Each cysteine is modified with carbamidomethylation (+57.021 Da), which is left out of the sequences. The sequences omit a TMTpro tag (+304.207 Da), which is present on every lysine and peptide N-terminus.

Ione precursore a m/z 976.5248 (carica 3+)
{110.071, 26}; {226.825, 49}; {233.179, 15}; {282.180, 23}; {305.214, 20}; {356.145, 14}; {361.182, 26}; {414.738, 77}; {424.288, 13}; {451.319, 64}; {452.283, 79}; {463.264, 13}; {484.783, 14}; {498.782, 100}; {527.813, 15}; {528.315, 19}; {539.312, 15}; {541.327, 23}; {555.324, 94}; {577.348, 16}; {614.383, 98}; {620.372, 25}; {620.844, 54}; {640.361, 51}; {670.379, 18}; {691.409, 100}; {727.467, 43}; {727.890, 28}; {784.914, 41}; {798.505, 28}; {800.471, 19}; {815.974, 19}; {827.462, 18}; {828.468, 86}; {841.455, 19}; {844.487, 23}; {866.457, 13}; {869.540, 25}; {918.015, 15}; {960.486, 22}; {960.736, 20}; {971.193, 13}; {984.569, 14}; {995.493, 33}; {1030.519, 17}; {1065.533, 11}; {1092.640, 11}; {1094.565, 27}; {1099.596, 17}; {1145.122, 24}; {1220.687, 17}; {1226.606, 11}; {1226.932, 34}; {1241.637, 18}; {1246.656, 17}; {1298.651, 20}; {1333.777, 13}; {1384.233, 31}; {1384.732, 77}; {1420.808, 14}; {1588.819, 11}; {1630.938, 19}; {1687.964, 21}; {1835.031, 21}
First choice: FPAAHPALMVDGGLFDDAAIYK (high, 99%)
Chemical formula: C124[13C]14H209N27[15N]4O36S
Matched intensity: 59%
From protein: Selenide, water dikinase (selD, Q6MK42)
Residues: 35-56
Neutral mass: 2926.553 Da
Stretches of unproven order: P2-A3
Matched peaks:
110.071,imm(H)
282.180,int. PAL
305.214,intact tag
414.738,b5++
424.288,a1+
451.319,y1+
452.283,b1+
463.264,b6++
498.782,b7++
555.324,b8++
614.383,y2+
620.372,b3+
620.844,b9++
670.379,b10++
691.409,b4+
727.467,y3+
727.890,b11++
784.914,b13++
798.505,y4+
800.471,a5+
828.468,b5+
841.455,b14++
869.540,y5+
984.569,y6+
1065.533,b18++
1099.596,y7+
1246.656,y8+
1588.819,y12+

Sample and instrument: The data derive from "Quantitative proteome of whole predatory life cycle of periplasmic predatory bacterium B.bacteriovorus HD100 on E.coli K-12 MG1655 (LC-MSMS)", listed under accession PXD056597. Biological source: Bdellovibrio bacteriovorus HD100. Conditions of this sample: strain: HD100 and K-12 MG1655; material: cell pellet; genotype: wild type; medium: Ca/HEPES buffer. Proteins were proteolysed with trypsin. MS used: Orbitrap Fusion Lumos.